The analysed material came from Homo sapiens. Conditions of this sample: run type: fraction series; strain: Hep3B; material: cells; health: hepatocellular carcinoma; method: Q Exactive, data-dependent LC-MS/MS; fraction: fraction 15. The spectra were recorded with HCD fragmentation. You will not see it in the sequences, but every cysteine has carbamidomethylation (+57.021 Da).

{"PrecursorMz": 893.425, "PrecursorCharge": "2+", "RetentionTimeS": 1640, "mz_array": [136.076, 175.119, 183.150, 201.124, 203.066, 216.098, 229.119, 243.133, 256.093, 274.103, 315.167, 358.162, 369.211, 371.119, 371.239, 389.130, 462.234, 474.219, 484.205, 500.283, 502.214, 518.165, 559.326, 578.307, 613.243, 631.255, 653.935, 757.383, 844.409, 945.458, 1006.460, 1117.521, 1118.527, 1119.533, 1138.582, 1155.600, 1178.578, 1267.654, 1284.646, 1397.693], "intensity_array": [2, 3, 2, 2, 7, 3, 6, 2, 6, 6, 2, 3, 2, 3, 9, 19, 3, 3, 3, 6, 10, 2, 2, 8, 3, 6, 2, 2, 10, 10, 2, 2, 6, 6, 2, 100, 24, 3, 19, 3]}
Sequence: DSADLEPITSQEEPVR
Posterior probability: 0.99
Modifications: none
Elemental formula: C74H120N20O31
Matched intensity: 80%
Backbone bonds with an ion: 11 of 15
Protein match: CTP synthase 1 (CTPS1, P17812)
Order not fixed by the main ion series: D1-S2, P7-I8, Q11-E12, P14-V15
Matched peaks: y1 +R 175.119, y3 +PV 371.239, y4 +E 500.283, y6 +QE 757.383, y7 +S 844.409, y8 +T 945.458, y10 +PI 1155.600, y10++ 578.307, y11 +E 1284.646, b2 +DS 203.066, b3 +A 274.103, b4 +D 389.130, b5 +L 502.214, b6 +E 631.255, y10-NH3 1138.582, b3-H2O 256.093, b4-H2O 371.119, b5-H2O 484.205, b6-H2O 613.243, a5 474.219, int. DL-CO 201.124, int. SQ 216.098, int. DL 229.119, int. LE 243.133, int. DLE 358.162